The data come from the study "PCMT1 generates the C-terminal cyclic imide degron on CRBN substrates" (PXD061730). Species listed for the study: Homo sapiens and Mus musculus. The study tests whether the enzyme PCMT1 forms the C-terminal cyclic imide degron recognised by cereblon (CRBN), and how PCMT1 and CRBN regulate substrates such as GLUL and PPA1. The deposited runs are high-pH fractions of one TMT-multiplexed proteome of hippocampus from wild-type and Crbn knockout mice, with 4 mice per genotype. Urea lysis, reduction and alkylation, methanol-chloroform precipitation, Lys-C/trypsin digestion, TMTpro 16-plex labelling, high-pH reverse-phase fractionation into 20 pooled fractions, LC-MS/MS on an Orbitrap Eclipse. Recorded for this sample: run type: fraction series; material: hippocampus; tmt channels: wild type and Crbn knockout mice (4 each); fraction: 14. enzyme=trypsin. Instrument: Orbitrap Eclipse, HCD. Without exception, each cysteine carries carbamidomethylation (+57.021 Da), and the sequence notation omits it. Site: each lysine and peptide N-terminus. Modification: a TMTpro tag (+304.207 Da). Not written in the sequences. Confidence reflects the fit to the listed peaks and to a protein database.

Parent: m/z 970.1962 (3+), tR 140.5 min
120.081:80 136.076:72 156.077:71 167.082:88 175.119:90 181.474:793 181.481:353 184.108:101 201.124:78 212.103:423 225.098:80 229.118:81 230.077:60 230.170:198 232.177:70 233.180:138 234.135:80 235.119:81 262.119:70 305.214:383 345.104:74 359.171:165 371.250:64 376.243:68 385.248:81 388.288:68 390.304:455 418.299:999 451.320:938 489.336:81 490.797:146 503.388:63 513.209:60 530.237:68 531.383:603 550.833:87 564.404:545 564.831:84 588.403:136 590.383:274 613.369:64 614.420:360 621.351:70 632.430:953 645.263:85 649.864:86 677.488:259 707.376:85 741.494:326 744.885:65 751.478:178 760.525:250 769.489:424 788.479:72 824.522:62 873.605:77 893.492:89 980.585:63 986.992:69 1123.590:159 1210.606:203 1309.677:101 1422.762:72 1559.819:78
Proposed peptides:
* IITHPNFNGN(+0.98)TLDNDIM(+15.99)LIK (85%)
* IITHPNFN(+0.98)GNTLDNDIM(+15.99)LIK (5%)
Formula: C117[13C]14H212N28[15N]4O39S
Precursor error: +0.2 ppm
Bonds covered: 12 of 19
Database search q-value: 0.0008
Residues the ladder does not order: P5-N6, F7-N8, T11-I16
What each peak is (best match): [(120.081, "Imm-F"), (184.108, "PN-CO internal"), (201.124, "LD-CO internal"), (212.103, "PN internal"), (229.118, "LD internal"), (230.077, "DN internal"), (235.119, "HP internal"), (262.119, "NF internal"), (305.214, "intact tag"), (345.104, "DND internal"), (359.171, "PNF internal"), (376.243, "b4-H2O(2+)"), (385.248, "b4(2+)"), (390.304, "a1"), (418.299, "b1"), (451.320, "y1"), (490.797, "b6(2+)"), (503.388, "a2"), (530.237, "PNFNG internal"), (531.383, "b2"), (564.404, "y2"), (614.420, "b3-H2O"), (621.351, "b8(2+)"), (632.430, "b3"), (645.263, "PNFNGN(+0.98) internal"), (649.864, "b9(2+)"), (677.488, "y3"), (707.376, "b10(2+)"), (741.494, "a4"), (751.478, "b4-H2O"), (760.525, "y4-CH4SO"), (769.489, "b4"), (824.522, "y4"), (873.605, "y5-CH4SO"), (980.585, "b6")]